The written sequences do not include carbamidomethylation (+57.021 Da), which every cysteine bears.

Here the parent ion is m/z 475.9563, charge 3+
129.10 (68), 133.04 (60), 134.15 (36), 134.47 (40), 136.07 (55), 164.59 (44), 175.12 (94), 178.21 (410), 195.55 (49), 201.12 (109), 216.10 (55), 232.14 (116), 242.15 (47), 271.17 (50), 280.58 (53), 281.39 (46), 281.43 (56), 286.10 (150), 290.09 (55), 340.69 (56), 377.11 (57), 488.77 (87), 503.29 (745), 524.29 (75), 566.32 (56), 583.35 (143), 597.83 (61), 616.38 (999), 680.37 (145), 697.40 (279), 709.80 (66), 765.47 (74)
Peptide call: VK(gg)LQNILSQLR, 99%
Modifications: a diglycine remnant of ubiquitin on K2 | Elemental formula: C62H112N20O18 | Theoretical neutral mass: 1424.8463 Da | Error: +0.5 ppm | Explained intensity: 60% | Backbone bonds with an ion: 5 of 10 | Source protein: Chromodomain-helicase-DNA-binding protein 1-like (CHD1L, Q86WJ1) | Location: 309-319 | Measured neutral mass: 1424.847 Da
Annotation: {"175.12": "y1+", "201.12": "internal LS", "216.10": "internal SQ", "271.17": "y2-NH3+", "340.69": "b5-NH3++", "503.29": "y4+", "583.35": "b4+", "616.38": "y5+", "680.37": "b5-NH3+", "697.40": "b5+"}

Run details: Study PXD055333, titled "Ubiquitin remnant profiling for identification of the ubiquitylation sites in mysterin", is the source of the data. Sample origin: Homo sapiens. Sample conditions: strain: HEK293T; material: cells; genotype: mysterin RING finger mutant (H4014N) overexpression; extract: K-ε-GG ubiquitin remnant peptide enrichment. The digest was prepared with trypsin. Precursors were fragmented using HCD; instrument: Orbitrap Fusion Lumos.